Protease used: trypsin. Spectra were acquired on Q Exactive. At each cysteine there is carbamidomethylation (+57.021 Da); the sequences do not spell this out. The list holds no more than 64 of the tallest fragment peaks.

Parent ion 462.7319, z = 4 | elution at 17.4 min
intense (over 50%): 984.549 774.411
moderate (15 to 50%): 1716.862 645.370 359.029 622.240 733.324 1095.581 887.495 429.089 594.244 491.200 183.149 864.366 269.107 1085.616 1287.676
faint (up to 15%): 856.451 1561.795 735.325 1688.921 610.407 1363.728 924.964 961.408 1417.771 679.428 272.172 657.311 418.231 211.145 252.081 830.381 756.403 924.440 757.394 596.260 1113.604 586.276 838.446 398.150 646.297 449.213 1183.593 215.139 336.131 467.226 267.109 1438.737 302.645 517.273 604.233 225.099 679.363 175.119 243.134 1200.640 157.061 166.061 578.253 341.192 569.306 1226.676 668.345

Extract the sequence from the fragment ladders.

The precursor ion (m/z 462.7319, charge 4+) has a neutral mass of 1846.898 Da.

y ladder from the C-terminus, baseline water + proton = 19.018:
y(n) 418.231: +399.213 = an unread stretch
y(n) 645.370: +227.139 = tentatively A + R, or L/I + N, or Q + V, order unknown
y(n) 774.411: +129.041 = E
y(n) 887.495: +113.084 = L/I
y(n) 984.549: +97.054 = P
y(n) 1226.676: +242.127 = tentatively E + L/I, or K + N, order unknown
y(n) 1363.728: +137.052 = H
y(n) 1716.862: +353.134 = an unread stretch
Whole peptide (MH+) minus the last y ion: 131.04 = M

b ions, from the N-terminus, starting at a proton (1.007):
b2 269.107: +268.100 = tentatively H + M, order unknown
b3 398.150: +129.043 = E
b5 622.240: +224.090 = tentatively H + S, order unknown
b6 735.325: +113.085 = L/I
b7 864.366: +129.041 = E

Across the two ladders, b 269.107 to the complement of y 1716.862: 137.06 = H
Across the two ladders, b 398.150 to the complement of y 1363.728: 87.04 = S

What the steps support is MHESHLEPLE[227.139 Da][399.213 Da]; they leave the rest open. Any L could be I.

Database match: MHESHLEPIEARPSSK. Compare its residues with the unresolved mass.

AR weighs 227.138, for the gap of 227.139.
PSSK weighs 399.212, for the gap of 399.213.
Peptide mass: 1846.900 Da (calculated).

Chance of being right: 0.99
Annotated peaks:
ion	m/z
y4	418.231
y6	645.370
y7	774.411
y8	887.495
y9	984.549
y11	1226.676
y12	1363.728
y15	1716.862
b2	269.107
b3	398.150
b5	622.240
b6	735.325
b7	864.366
y7-H2O	756.403
y10-H2O	1095.581
y14-H2O	1561.795
b5-H2O	604.233
a5	594.244
int. PI-CO	183.149
int. PI	211.145
int. LE-CO	215.139
int. SH	225.099
int. LE	243.134
int. HE	267.109
int. RPS	341.192
int. ESHL	467.226
int. HESH	491.200